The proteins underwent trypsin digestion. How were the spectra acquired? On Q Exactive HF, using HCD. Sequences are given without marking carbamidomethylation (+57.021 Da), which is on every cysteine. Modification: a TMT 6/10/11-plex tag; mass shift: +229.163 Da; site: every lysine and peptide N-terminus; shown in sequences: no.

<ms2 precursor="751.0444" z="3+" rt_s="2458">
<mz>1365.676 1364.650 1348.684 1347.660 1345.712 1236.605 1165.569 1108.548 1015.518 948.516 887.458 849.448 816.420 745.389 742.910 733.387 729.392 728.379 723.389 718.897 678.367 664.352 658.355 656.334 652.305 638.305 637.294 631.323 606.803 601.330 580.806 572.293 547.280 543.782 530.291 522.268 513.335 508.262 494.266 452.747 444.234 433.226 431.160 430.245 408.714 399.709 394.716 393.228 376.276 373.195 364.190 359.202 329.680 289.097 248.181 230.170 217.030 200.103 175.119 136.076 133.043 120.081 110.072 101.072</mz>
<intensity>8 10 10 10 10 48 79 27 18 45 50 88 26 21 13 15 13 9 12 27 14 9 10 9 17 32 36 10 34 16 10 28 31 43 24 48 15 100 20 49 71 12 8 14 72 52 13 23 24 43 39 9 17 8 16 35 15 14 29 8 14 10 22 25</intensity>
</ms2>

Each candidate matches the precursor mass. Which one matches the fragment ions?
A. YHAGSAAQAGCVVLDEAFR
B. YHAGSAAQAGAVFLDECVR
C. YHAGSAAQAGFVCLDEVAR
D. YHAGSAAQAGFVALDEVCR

A, which is YHAGSAAQAGCVVLDEAFR.

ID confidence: 0.99
Matched peaks:
  508.262 b8 2+
  849.448 y7
  1165.569 y10
  408.714 b6 2+
  444.234 b7 2+
  399.709 b6-H2O 2+
  887.458 b7
  1236.605 y11
  522.268 y4
  948.516 y8
  373.195 b5 2+
  543.782 b9 2+
  364.190 b5-H2O 2+
  637.294 y5
  230.170 cleaved tag
  175.119 y1
  572.293 b10 2+
  1108.548 y9
  816.420 b6
  101.072 Imm-Q
  530.291 b2
  110.072 Imm-H
  745.389 b5
  1015.518 b8
  652.305 b11 2+
  329.680 b4 2+
  601.330 b3
  200.103 internal AQ
  133.043 Imm-C(cam)
  658.355 b4
  120.081 Imm-F
  136.076 Imm-Y
  289.097 internal AGC